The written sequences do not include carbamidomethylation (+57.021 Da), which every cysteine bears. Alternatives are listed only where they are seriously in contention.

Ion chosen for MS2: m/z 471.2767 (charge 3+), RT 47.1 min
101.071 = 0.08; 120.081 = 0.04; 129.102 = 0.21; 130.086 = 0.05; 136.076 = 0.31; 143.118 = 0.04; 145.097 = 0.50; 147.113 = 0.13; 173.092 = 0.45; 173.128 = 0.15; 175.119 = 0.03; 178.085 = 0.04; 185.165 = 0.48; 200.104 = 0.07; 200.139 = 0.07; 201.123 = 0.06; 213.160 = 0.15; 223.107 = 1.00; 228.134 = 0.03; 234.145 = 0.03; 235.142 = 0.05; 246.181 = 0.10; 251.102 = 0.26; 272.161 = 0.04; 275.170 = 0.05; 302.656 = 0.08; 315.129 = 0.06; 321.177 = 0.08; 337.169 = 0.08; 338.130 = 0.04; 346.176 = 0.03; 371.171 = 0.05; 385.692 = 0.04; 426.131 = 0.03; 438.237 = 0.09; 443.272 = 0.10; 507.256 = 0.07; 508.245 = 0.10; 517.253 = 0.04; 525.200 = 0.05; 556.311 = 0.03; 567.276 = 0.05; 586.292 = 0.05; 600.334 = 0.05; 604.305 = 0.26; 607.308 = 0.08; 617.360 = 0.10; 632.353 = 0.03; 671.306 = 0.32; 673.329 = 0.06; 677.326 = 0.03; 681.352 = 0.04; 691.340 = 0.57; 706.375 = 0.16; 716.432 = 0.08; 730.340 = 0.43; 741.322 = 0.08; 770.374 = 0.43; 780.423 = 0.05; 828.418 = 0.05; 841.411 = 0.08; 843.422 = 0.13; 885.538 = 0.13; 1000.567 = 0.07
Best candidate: VIAQDPAIEKVTK
ID confidence: high, 90%
Mods: none
Backbone bonds with an ion: 4 of 12
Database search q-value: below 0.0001
Observed mass: 1410.808 Da
Residues whose order the peaks leave open: V1-I2, A3-Q4, P6-T12
Explained peaks: y1 = 147.113; y8 = 885.538; y8^2+ = 443.272; y9 = 1000.567; y11^2+ = 600.334; b2 = 213.160; y1-H2O = 129.102; y1-NH3 = 130.086; b6-NH3 = 607.308; a2 = 185.165; immonium Q = 101.071
Probable second peptide in the scan: TAVYM(+15.99)DVK [z=2] - b2 = 173.092; y2 = 246.181; b3 = 272.161; y4 = 508.245; y5 = 671.306; y6 = 770.374; y7 = 841.411

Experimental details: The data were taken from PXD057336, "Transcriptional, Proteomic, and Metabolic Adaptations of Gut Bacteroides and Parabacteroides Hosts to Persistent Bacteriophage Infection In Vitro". The digesting enzyme was trypsin. Fragmentation was carried out by HCD, with Orbitrap Exploris 480 as the instrument.